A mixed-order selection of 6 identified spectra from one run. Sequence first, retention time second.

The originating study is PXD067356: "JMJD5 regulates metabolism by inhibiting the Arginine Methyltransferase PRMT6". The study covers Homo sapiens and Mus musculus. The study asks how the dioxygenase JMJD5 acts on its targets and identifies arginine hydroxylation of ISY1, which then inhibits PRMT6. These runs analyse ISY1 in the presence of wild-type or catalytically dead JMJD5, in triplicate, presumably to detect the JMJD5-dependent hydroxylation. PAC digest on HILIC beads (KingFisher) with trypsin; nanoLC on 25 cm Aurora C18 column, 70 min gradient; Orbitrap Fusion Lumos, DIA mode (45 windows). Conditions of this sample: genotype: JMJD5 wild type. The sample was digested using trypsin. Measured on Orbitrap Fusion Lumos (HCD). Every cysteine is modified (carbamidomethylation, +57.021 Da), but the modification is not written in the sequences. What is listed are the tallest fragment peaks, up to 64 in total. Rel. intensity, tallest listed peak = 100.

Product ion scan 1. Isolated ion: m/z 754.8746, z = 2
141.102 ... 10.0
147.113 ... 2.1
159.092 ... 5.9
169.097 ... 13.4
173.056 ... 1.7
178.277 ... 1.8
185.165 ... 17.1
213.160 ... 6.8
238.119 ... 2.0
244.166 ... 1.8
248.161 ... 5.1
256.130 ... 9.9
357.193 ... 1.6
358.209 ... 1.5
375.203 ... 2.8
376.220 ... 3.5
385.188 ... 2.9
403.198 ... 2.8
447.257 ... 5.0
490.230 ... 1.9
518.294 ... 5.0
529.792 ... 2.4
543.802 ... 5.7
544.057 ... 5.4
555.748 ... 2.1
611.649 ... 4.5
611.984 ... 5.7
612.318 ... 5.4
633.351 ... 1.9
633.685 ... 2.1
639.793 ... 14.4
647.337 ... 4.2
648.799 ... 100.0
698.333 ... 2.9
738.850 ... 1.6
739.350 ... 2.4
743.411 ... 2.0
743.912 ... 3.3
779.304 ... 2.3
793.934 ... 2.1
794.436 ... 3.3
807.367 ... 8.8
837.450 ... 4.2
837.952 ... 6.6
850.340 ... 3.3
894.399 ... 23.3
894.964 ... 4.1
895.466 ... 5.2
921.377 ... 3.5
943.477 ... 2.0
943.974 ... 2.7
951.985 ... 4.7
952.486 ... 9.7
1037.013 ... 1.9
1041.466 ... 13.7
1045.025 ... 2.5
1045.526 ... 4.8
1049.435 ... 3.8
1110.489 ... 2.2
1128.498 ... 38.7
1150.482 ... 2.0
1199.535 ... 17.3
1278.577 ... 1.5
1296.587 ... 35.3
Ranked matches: {"IVPASFSCEAAQTK": "near certain, 99%"}
Annotated peaks:
141.102 ... 10.0 int PA-CO
147.113 ... 2.1 y1
159.092 ... 5.9 none
169.097 ... 13.4 int PA
173.056 ... 1.7 none
178.277 ... 1.8 none
185.165 ... 17.1 a2
213.160 ... 6.8 b2
238.119 ... 2.0 int PAS-H2O
244.166 ... 1.8 none
248.161 ... 5.1 y2
256.130 ... 9.9 int PAS
357.193 ... 1.6 none
358.209 ... 1.5 y3-H2O
375.203 ... 2.8 none
376.220 ... 3.5 y3
385.188 ... 2.9 none
403.198 ... 2.8 int PASF
447.257 ... 5.0 y4
490.230 ... 1.9 int PASFS
518.294 ... 5.0 y5
529.792 ... 2.4 none
543.802 ... 5.7 none
544.057 ... 5.4 none
555.748 ... 2.1 y10-H2O++
611.649 ... 4.5 none
611.984 ... 5.7 none
612.318 ... 5.4 none
633.351 ... 1.9 none
633.685 ... 2.1 none
639.793 ... 14.4 y12-H2O++
647.337 ... 4.2 y6
648.799 ... 100.0 y12++
698.333 ... 2.9 y13++
738.850 ... 1.6 none
739.350 ... 2.4 none
743.411 ... 2.0 none
743.912 ... 3.3 none
779.304 ... 2.3 none
793.934 ... 2.1 none
794.436 ... 3.3 none
807.367 ... 8.8 y7
837.450 ... 4.2 none
837.952 ... 6.6 none
850.340 ... 3.3 none
894.399 ... 23.3 y8
894.964 ... 4.1 none
895.466 ... 5.2 none
921.377 ... 3.5 none
943.477 ... 2.0 none
943.974 ... 2.7 none
951.985 ... 4.7 none
952.486 ... 9.7 none
1037.013 ... 1.9 none
1041.466 ... 13.7 y9
1045.025 ... 2.5 none
1045.526 ... 4.8 none
1049.435 ... 3.8 none
1110.489 ... 2.2 y10-H2O
1128.498 ... 38.7 y10
1150.482 ... 2.0 none
1199.535 ... 17.3 y11
1278.577 ... 1.5 y12-H2O
1296.587 ... 35.3 y12
RT (min): 29.8

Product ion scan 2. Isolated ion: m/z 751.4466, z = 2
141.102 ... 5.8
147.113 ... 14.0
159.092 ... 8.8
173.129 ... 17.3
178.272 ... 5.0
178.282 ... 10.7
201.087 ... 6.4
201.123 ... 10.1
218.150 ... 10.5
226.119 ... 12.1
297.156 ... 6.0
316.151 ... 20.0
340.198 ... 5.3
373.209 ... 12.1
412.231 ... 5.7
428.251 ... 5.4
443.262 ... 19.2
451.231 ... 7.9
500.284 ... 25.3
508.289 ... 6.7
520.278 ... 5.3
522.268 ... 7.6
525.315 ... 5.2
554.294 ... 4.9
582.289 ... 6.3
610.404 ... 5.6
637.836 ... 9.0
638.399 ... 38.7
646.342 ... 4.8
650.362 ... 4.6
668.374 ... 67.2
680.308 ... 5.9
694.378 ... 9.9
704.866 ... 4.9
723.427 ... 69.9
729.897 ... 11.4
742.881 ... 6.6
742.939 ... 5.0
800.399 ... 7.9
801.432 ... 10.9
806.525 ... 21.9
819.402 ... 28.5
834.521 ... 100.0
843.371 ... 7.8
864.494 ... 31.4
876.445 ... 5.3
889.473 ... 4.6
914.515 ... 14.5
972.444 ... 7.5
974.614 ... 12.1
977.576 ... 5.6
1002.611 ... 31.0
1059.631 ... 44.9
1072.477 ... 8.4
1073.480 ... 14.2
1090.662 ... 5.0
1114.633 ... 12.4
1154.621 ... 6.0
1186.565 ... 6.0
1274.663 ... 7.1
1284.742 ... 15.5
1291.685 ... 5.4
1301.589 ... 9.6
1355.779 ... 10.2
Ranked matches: {"[+42.0106]-AAARLLPVPAGPQAK": "near certain, 99%"}
Annotated peaks:
141.102 ... 5.8 none
147.113 ... 14.0 y1
159.092 ... 8.8 none
173.129 ... 17.3 none
178.272 ... 5.0 none
178.282 ... 10.7 none
201.087 ... 6.4 none
201.123 ... 10.1 y2-NH3
218.150 ... 10.5 y2
226.119 ... 12.1 int PQ
297.156 ... 6.0 int PQA
316.151 ... 20.0 none
340.198 ... 5.3 none
373.209 ... 12.1 none
412.231 ... 5.7 b4
428.251 ... 5.4 none
443.262 ... 19.2 y4
451.231 ... 7.9 int PAGPQ
500.284 ... 25.3 y5
508.289 ... 6.7 b5-NH3
520.278 ... 5.3 none
522.268 ... 7.6 int PAGPQA
525.315 ... 5.2 b5
554.294 ... 4.9 y6-NH3
582.289 ... 6.3 none
610.404 ... 5.6 a6
637.836 ... 9.0 none
638.399 ... 38.7 b6
646.342 ... 4.8 none
650.362 ... 4.6 none
668.374 ... 67.2 y7
680.308 ... 5.9 none
694.378 ... 9.9 none
704.866 ... 4.9 none
723.427 ... 69.9 none
729.897 ... 11.4 none
742.881 ... 6.6 none
742.939 ... 5.0 prec-NH3++
800.399 ... 7.9 none
801.432 ... 10.9 none
806.525 ... 21.9 a8
819.402 ... 28.5 none
834.521 ... 100.0 b8
843.371 ... 7.8 none
864.494 ... 31.4 y9
876.445 ... 5.3 none
889.473 ... 4.6 none
914.515 ... 14.5 none
972.444 ... 7.5 none
974.614 ... 12.1 a10
977.576 ... 5.6 y10
1002.611 ... 31.0 b10
1059.631 ... 44.9 b11
1072.477 ... 8.4 none
1073.480 ... 14.2 none
1090.662 ... 5.0 y11
1114.633 ... 12.4 none
1154.621 ... 6.0 none
1186.565 ... 6.0 none
1274.663 ... 7.1 none
1284.742 ... 15.5 b13
1291.685 ... 5.4 none
1301.589 ... 9.6 none
1355.779 ... 10.2 b14
RT (min): 39.9

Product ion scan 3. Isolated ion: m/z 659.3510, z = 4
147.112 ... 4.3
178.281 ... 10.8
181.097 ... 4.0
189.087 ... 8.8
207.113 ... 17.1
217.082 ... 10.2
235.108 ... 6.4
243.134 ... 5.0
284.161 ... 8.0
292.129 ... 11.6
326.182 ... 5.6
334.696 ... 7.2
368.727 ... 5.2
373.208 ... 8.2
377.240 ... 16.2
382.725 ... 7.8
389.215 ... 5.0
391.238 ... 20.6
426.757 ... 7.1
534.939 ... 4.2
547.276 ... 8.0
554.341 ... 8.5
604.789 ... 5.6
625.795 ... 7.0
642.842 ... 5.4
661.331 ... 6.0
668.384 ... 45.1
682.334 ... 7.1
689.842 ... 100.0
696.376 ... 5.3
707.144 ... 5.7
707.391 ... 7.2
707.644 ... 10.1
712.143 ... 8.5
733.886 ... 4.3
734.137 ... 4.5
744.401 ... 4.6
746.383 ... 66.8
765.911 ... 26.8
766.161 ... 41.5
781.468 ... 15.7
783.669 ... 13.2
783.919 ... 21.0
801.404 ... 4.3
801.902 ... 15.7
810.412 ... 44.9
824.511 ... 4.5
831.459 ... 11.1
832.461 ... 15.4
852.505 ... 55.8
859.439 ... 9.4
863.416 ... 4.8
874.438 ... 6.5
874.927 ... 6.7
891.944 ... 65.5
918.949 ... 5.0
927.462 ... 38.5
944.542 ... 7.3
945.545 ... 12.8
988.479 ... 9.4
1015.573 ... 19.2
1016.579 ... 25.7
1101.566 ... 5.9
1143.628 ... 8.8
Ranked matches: {"VRGLQNLAYQLGLDESREMTRGK": "near certain, 99%"}
Annotated peaks:
147.112 ... 4.3 y1
178.281 ... 10.8 none
181.097 ... 4.0 none
189.087 ... 8.8 none
207.113 ... 17.1 int AY-CO
217.082 ... 10.2 int ES
235.108 ... 6.4 int AY
243.134 ... 5.0 none
284.161 ... 8.0 none
292.129 ... 11.6 int YQ
326.182 ... 5.6 b6-NH3++
334.696 ... 7.2 b6++
368.727 ... 5.2 none
373.208 ... 8.2 none
377.240 ... 16.2 none
382.725 ... 7.8 b7-NH3++
389.215 ... 5.0 none
391.238 ... 20.6 b7++
426.757 ... 7.1 b8++
534.939 ... 4.2 none
547.276 ... 8.0 y9++
554.341 ... 8.5 b5
604.789 ... 5.6 y10++
625.795 ... 7.0 none
642.842 ... 5.4 none
661.331 ... 6.0 y11++
668.384 ... 45.1 b6
682.334 ... 7.1 none
689.842 ... 100.0 y12++
696.376 ... 5.3 none
707.144 ... 5.7 none
707.391 ... 7.2 none
707.644 ... 10.1 none
712.143 ... 8.5 none
733.886 ... 4.3 none
734.137 ... 4.5 none
744.401 ... 4.6 none
746.383 ... 66.8 y13++
765.911 ... 26.8 none
766.161 ... 41.5 none
781.468 ... 15.7 b7
783.669 ... 13.2 none
783.919 ... 21.0 none
801.404 ... 4.3 y14-H2O++
801.902 ... 15.7 y14-NH3++
810.412 ... 44.9 y14++
824.511 ... 4.5 a8
831.459 ... 11.1 none
832.461 ... 15.4 none
852.505 ... 55.8 b8
859.439 ... 9.4 none
863.416 ... 4.8 none
874.438 ... 6.5 none
874.927 ... 6.7 none
891.944 ... 65.5 y15++
918.949 ... 5.0 y16-NH3++
927.462 ... 38.5 y16++
944.542 ... 7.3 none
945.545 ... 12.8 none
988.479 ... 9.4 none
1015.573 ... 19.2 b9
1016.579 ... 25.7 none
1101.566 ... 5.9 none
1143.628 ... 8.8 b10
Likely also present: TSIAIDTIINQK [z=2] - b2 189.087, b4 373.208, y3 389.215, y7 831.459, y8 944.542
RT (min): 39.6

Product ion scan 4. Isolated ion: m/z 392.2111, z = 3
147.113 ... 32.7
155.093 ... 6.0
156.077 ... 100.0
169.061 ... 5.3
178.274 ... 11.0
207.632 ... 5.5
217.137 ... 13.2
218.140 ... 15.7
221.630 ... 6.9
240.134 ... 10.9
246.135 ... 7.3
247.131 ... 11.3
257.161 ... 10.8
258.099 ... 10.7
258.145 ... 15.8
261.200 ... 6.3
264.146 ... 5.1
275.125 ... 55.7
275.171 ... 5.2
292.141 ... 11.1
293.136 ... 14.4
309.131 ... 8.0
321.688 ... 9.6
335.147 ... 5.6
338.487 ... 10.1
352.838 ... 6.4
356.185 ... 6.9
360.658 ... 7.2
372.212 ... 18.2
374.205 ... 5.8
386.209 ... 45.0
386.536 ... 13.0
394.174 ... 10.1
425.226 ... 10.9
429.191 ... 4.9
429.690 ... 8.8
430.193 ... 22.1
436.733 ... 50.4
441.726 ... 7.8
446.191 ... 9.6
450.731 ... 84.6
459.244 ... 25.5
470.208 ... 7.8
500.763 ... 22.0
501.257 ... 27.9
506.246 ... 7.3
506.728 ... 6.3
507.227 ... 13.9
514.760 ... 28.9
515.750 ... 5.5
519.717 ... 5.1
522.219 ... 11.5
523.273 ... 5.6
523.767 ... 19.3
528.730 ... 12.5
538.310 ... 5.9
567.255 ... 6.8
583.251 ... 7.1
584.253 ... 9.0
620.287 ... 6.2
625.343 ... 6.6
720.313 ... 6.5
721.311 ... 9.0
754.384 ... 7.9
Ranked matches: {"RRELSEEQK": "near certain, 99%"}
Annotated peaks:
147.113 ... 32.7 y1
155.093 ... 6.0 none
156.077 ... 100.0 none
169.061 ... 5.3 none
178.274 ... 11.0 none
207.632 ... 5.5 none
217.137 ... 13.2 none
218.140 ... 15.7 none
221.630 ... 6.9 b3++
240.134 ... 10.9 none
246.135 ... 7.3 none
247.131 ... 11.3 none
257.161 ... 10.8 y2-H2O
258.099 ... 10.7 none
258.145 ... 15.8 y2-NH3
261.200 ... 6.3 none
264.146 ... 5.1 none
275.125 ... 55.7 none
275.171 ... 5.2 y2
292.141 ... 11.1 none
293.136 ... 14.4 none
309.131 ... 8.0 none
321.688 ... 9.6 b5++
335.147 ... 5.6 none
338.487 ... 10.1 none
352.838 ... 6.4 none
356.185 ... 6.9 none
360.658 ... 7.2 none
372.212 ... 18.2 none
374.205 ... 5.8 none
386.209 ... 45.0 b6++
386.536 ... 13.0 prec-NH3+++
394.174 ... 10.1 none
425.226 ... 10.9 b3-NH3
429.191 ... 4.9 none
429.690 ... 8.8 none
430.193 ... 22.1 none
436.733 ... 50.4 none
441.726 ... 7.8 b7-H2O++
446.191 ... 9.6 none
450.731 ... 84.6 b7++
459.244 ... 25.5 none
470.208 ... 7.8 none
500.763 ... 22.0 none
501.257 ... 27.9 none
506.246 ... 7.3 b8-NH3++
506.728 ... 6.3 none
507.227 ... 13.9 none
514.760 ... 28.9 b8++
515.750 ... 5.5 none
519.717 ... 5.1 none
522.219 ... 11.5 none
523.273 ... 5.6 none
523.767 ... 19.3 none
528.730 ... 12.5 none
538.310 ... 5.9 b4-NH3
567.255 ... 6.8 none
583.251 ... 7.1 none
584.253 ... 9.0 none
620.287 ... 6.2 y5
625.343 ... 6.6 b5-NH3
720.313 ... 6.5 none
721.311 ... 9.0 none
754.384 ... 7.9 b6-NH3
RT (min): 6.0

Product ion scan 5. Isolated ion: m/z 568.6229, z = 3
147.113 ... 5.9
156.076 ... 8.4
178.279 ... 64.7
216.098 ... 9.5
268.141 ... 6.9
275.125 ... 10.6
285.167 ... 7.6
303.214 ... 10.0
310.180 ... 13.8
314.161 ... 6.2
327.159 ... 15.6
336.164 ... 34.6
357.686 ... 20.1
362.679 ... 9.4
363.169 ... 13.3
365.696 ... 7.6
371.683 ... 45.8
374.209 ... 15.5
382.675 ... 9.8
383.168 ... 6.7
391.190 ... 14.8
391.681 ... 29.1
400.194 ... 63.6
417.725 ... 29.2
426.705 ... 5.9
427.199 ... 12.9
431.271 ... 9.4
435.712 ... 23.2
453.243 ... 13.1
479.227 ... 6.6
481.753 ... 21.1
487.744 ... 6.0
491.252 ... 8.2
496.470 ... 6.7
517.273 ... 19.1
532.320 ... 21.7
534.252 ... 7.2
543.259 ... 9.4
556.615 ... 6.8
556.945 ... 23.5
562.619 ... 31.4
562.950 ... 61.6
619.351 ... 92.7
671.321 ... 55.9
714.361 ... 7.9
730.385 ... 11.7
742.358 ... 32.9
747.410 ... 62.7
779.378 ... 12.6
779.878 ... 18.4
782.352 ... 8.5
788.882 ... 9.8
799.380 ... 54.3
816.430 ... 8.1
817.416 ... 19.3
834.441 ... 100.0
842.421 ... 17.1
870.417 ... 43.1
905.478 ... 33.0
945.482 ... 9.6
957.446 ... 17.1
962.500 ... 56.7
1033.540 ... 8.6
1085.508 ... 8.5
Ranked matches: {"QRGAGSNAGASQSTQRK": "near certain, 99%"}
Annotated peaks:
147.113 ... 5.9 y1
156.076 ... 8.4 none
178.279 ... 64.7 none
216.098 ... 9.5 int SQ
268.141 ... 6.9 b2-NH3
275.125 ... 10.6 none
285.167 ... 7.6 b2
303.214 ... 10.0 y2
310.180 ... 13.8 y5++
314.161 ... 6.2 none
327.159 ... 15.6 b7-H2O++
336.164 ... 34.6 b7++
357.686 ... 20.1 none
362.679 ... 9.4 b8-H2O++
363.169 ... 13.3 b8-NH3++
365.696 ... 7.6 y6-NH3++
371.683 ... 45.8 b8++
374.209 ... 15.5 y6++
382.675 ... 9.8 none
383.168 ... 6.7 none
391.190 ... 14.8 b9-H2O++
391.681 ... 29.1 b9-NH3++
400.194 ... 63.6 b9++
417.725 ... 29.2 y7++
426.705 ... 5.9 b10-H2O++
427.199 ... 12.9 b10-NH3++
431.271 ... 9.4 y3
435.712 ... 23.2 b10++
453.243 ... 13.1 y8++
479.227 ... 6.6 b11++
481.753 ... 21.1 y9++
487.744 ... 6.0 none
491.252 ... 8.2 none
496.470 ... 6.7 none
517.273 ... 19.1 y10++
532.320 ... 21.7 y4
534.252 ... 7.2 b12-H2O++
543.259 ... 9.4 b12++
556.615 ... 6.8 none
556.945 ... 23.5 none
562.619 ... 31.4 prec-H2O+++
562.950 ... 61.6 prec-NH3+++
619.351 ... 92.7 y5
671.321 ... 55.9 b7
714.361 ... 7.9 a8
730.385 ... 11.7 y6-NH3
742.358 ... 32.9 b8
747.410 ... 62.7 y6
779.378 ... 12.6 b16++
779.878 ... 18.4 b16++ M+1
782.352 ... 8.5 b9-NH3
788.882 ... 9.8 none
799.380 ... 54.3 b9
816.430 ... 8.1 y7-H2O
817.416 ... 19.3 y7-NH3
834.441 ... 100.0 y7
842.421 ... 17.1 a10
870.417 ... 43.1 b10
905.478 ... 33.0 y8
945.482 ... 9.6 y9-NH3
957.446 ... 17.1 b11
962.500 ... 56.7 y9
1033.540 ... 8.6 y10
1085.508 ... 8.5 b12
RT (min): 3.9

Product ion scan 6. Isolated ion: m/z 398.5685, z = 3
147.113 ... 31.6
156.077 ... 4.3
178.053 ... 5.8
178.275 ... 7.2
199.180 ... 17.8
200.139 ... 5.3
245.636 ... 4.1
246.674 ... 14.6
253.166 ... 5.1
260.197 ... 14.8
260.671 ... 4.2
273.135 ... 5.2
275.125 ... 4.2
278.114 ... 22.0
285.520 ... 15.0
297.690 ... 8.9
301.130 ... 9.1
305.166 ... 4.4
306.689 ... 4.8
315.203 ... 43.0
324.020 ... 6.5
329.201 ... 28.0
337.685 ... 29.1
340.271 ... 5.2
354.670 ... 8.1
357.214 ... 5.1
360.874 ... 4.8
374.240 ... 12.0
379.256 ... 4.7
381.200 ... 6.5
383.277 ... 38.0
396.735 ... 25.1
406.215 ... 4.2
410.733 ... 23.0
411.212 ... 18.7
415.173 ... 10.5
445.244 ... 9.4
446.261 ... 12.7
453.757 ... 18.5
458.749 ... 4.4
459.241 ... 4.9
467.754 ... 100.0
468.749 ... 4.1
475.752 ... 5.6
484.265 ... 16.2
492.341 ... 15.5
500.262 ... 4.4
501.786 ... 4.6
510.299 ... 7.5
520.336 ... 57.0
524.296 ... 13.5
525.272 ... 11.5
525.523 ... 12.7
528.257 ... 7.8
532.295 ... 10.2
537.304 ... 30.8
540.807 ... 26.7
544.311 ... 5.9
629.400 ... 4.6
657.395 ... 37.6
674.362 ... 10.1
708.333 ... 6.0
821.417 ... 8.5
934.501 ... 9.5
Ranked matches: {"LIRHHYNLK": "near certain, 99%"}
Annotated peaks:
147.113 ... 31.6 y1
156.077 ... 4.3 none
178.053 ... 5.8 none
178.275 ... 7.2 none
199.180 ... 17.8 a2
200.139 ... 5.3 none
245.636 ... 4.1 none
246.674 ... 14.6 none
253.166 ... 5.1 none
260.197 ... 14.8 y2
260.671 ... 4.2 b4++
273.135 ... 5.2 int HY-CO
275.125 ... 4.2 int HH
278.114 ... 22.0 int YN
285.520 ... 15.0 none
297.690 ... 8.9 none
301.130 ... 9.1 int HY
305.166 ... 4.4 none
306.689 ... 4.8 none
315.203 ... 43.0 none
324.020 ... 6.5 none
329.201 ... 28.0 b5++
337.685 ... 29.1 y5++
340.271 ... 5.2 none
354.670 ... 8.1 none
357.214 ... 5.1 y3-NH3
360.874 ... 4.8 y8+++
374.240 ... 12.0 y3
379.256 ... 4.7 none
381.200 ... 6.5 none
383.277 ... 38.0 b3
396.735 ... 25.1 none
406.215 ... 4.2 y6++
410.733 ... 23.0 b6++
411.212 ... 18.7 none
415.173 ... 10.5 int HYN
445.244 ... 9.4 none
446.261 ... 12.7 none
453.757 ... 18.5 none
458.749 ... 4.4 b7-H2O++
459.241 ... 4.9 b7-NH3++
467.754 ... 100.0 b7++
468.749 ... 4.1 none
475.752 ... 5.6 y7-NH3++
484.265 ... 16.2 y7++
492.341 ... 15.5 a4
500.262 ... 4.4 none
501.786 ... 4.6 none
510.299 ... 7.5 none
520.336 ... 57.0 b4
524.296 ... 13.5 b8++
525.272 ... 11.5 none
525.523 ... 12.7 none
528.257 ... 7.8 int HYNL
532.295 ... 10.2 y8-NH3++
537.304 ... 30.8 y4
540.807 ... 26.7 y8++
544.311 ... 5.9 int IRHH
629.400 ... 4.6 a5
657.395 ... 37.6 b5
674.362 ... 10.1 y5
708.333 ... 6.0 none
821.417 ... 8.5 none
934.501 ... 9.5 b7
RT (min): 16.7